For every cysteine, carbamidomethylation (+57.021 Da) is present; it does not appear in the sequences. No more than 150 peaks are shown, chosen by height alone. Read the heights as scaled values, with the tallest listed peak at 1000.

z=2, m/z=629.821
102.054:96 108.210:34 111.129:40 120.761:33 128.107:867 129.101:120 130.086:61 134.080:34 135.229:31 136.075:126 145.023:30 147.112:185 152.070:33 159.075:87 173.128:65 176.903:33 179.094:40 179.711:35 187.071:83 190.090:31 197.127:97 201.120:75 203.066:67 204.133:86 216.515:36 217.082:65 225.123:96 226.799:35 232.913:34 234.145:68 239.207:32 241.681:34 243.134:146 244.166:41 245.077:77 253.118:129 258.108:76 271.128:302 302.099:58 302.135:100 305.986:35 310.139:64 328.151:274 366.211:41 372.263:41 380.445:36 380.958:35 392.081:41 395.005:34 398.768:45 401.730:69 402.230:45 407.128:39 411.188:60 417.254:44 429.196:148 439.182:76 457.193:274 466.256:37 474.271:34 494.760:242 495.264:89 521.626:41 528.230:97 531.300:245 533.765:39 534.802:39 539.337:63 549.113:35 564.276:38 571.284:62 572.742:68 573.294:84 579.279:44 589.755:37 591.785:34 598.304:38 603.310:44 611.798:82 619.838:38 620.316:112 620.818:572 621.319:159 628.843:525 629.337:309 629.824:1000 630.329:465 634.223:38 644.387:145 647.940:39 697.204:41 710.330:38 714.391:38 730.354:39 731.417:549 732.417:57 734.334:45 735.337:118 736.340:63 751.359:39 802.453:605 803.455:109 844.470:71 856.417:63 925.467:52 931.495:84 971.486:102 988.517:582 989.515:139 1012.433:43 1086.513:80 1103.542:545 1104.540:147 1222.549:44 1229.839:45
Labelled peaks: 147.112 (y1 +K), 417.254 (y3 +NR), 531.300 (y4 +N), 644.387 (y5 +I), 731.417 (y6 +S), 366.211 (y6²⁺), 802.453 (y7 +A), 401.730 (y7²⁺), 931.495 (y8 +E), 466.256 (y8²⁺), 988.517 (y9 +G), 494.760 (y9²⁺), 1103.542 (y10 +D), 271.128 (b2 +[+42.0106]-LD), 328.151 (b3 +G), 457.193 (b4 +E), 528.230 (b5 +A), 129.101 (y1-H2O), 130.086 (y1-NH3), 714.391 (y6-NH3), 971.486 (y9-NH3), 1086.513 (y10-NH3), 253.118 (b2-H2O), 310.139 (b3-H2O), 439.182 (b4-H2O), 710.330 (b7-H2O), 128.107 (a1), 243.134 (a2), 429.196 (a4), 620.818 (parent-H2O²⁺), 629.824 (parent²⁺), 159.075 (int AS), 187.071 (int GE), 258.108 (int GEA), 302.099 (int DGE), 102.054 (imm E), 402.230 (y7²⁺ 13C), 495.264 (y9²⁺ 13C), 621.319 (parent-H2O²⁺ 13C), 630.329 (parent²⁺ 13C), 732.417 (y6 13C), 803.455 (y7 13C), 989.515 (y9 13C), 1104.540 (y10 13C)
Match: [+42.0106]-LDGEASINNRK 0.99
Mods: acetylation on the N-terminus | Explained intensity: 68% | Taxon: Homo sapiens

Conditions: Source organism: Homo sapiens. Enzyme used for proteolysis: trypsin. The data were collected using HCD fragmentation.